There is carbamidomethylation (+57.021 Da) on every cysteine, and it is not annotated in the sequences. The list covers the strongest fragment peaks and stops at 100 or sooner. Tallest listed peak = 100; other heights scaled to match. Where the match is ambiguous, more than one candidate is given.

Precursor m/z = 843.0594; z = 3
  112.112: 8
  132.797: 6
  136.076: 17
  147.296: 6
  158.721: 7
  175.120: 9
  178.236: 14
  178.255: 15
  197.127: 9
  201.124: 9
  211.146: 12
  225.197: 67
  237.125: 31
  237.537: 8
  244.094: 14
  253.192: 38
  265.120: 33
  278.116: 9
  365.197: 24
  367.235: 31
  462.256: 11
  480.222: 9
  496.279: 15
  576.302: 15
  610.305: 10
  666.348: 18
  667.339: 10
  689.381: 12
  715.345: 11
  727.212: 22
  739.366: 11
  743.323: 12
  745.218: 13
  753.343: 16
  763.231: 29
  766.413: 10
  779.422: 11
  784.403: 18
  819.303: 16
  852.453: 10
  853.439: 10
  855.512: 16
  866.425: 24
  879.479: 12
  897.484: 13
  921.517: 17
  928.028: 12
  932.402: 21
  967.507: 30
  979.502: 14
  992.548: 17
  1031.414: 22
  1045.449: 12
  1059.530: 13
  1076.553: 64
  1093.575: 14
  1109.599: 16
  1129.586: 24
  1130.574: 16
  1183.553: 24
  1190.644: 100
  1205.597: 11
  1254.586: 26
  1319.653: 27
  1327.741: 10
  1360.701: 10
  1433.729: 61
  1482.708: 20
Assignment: IM[Oxidation]DCPADLIYNEPLLICDW[Trp->Kynurenin]R
Reliability: 80%
Could also be: IMDCP[Oxidation]ADLIYNEPLLICDW[Trp->Kynurenin]R, 5%
Taxon: Caenorhabditis elegans; Observed mass: 2526.156 Da
Interpreted peaks (first sequence):
1076.553  y8
1319.653  y10
866.425  y6
365.197  y2
932.402  b8
1482.708  y11
136.076  imm(Y)
819.303  b7
753.343  y5
979.502  y7
1059.530  y8-NH3
1045.449  b9
1205.597  y9
480.222  y3
175.120  y1
197.127  b2-CH4SO

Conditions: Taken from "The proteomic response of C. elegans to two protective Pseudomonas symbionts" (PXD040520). Organism of origin: Caenorhabditis elegans. The sample: material: whole body; genotype: wild type; treatment: Escherichia coli OP50 (control); time: 12 h post L4 (young adult); medium: peptone-free medium plates. Proteins were cut into peptides with trypsin. The peptide ions were fragmented by HCD; the mass spectrometer was Orbitrap Fusion Lumos.